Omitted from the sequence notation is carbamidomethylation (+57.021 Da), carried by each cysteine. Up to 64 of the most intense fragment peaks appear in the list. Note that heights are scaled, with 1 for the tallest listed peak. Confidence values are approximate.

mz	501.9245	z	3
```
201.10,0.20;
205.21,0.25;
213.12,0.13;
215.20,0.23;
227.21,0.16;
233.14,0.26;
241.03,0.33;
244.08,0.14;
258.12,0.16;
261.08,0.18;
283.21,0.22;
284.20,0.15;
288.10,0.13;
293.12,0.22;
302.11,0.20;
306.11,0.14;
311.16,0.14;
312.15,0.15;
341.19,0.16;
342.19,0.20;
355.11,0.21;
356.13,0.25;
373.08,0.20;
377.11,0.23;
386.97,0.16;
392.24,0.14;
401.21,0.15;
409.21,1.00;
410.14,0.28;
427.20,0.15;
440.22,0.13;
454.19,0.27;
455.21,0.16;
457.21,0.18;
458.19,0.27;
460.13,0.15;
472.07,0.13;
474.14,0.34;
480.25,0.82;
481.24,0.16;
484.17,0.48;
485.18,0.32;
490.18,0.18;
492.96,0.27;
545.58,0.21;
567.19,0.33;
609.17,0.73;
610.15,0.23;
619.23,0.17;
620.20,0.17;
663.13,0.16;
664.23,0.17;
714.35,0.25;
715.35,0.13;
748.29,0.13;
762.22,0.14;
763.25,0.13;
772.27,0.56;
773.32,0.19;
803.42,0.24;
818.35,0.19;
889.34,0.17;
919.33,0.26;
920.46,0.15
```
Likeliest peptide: QETIIFYEAPHR - 99%
PTMs: none
Molecular formula: C69H102N18O20
Precursor mass error: -0.1 ppm
Bonds covered: 8 of 11
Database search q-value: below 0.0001
Protein match: Ribosomal RNA small subunit methyltransferase I (rsmI, P37544)
Organism: Bacillus subtilis
Measured neutral mass: 1502.752 Da
Order not shown by the fragments: Q1-E2, T3-I4, H11-R12
Assigned peaks: 409.21 = y(3) | 480.25 = y(4) | 609.17 = y(5) | 772.27 = y(6) | 567.19 = b(5)-18 | 241.03 = b(2)-17 or y(4)^2 | 410.14 = y(3)+i | 454.19 = b(4)-18 | 919.33 = y(7) | 610.15 = y(5)+i | 773.32 = y(6)+i | 258.12 = b(2) | 481.24 = y(4)+i | 460.13 = y(7)^2 | 920.46 = y(7)+i | 312.15 = y(2) | 472.07 = b(4)

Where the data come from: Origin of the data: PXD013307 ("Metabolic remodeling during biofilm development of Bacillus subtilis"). Sample organism: Bacillus subtilis subsp. subtilis NCIB 3610 = ATCC 6051 = DSM 10. Experimental condition: strain: NCIB 3610; material: pellicle biofilm cells; time: 32 h. Digestion was done with trypsin. Dissociation method: HCD. MS2 resolution: low (0.5 m/z tolerance).